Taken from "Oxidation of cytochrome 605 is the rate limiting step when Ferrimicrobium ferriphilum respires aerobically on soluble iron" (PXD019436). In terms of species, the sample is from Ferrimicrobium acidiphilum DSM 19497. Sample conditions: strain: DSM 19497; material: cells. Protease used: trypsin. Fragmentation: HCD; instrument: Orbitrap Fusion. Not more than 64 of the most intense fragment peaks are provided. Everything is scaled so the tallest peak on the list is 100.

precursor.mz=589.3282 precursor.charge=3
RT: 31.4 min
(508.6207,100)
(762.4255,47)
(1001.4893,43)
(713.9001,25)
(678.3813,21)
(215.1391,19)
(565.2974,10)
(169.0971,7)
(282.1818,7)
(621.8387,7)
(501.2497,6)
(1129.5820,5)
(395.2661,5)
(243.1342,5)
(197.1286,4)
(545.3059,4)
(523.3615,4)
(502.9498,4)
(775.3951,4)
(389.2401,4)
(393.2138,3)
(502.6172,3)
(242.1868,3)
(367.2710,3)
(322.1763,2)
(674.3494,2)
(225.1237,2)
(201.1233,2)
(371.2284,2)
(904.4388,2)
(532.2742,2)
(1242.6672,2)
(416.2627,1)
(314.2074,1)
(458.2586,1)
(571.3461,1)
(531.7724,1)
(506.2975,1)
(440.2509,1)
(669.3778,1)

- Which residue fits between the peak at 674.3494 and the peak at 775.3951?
  The distance between the peaks is 101.0457, which fits the residue mass of threonine (T), 101.0477.

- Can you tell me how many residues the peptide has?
  A total of 15 residues.

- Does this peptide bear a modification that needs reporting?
  Modifications to report: none.

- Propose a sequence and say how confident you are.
  ELPALLKPETEEQLR (confident, 99%)

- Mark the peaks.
  y3 (416.26), y4 (545.31), y5 (674.35), y6 (775.40), y7 (904.44), y8 (1001.49), y8 2+ (501.25), y9 (1129.58), y9 2+ (565.30), y10 (1242.67), y10 2+ (621.84), y11 2+ (678.38), y12 2+ (713.90), y13 2+ (762.43), y13 3+ (508.62), b2 (243.13), y11-H2O 2+ (669.38), b2-H2O (225.12), b3-H2O (322.18), b4-H2O (393.21), b5-H2O (506.30), a2 (215.14), internal-PA (169.10), internal-LK (242.19), internal-LPA (282.18), internal-LPAL (395.27), internal-PALLK (523.36)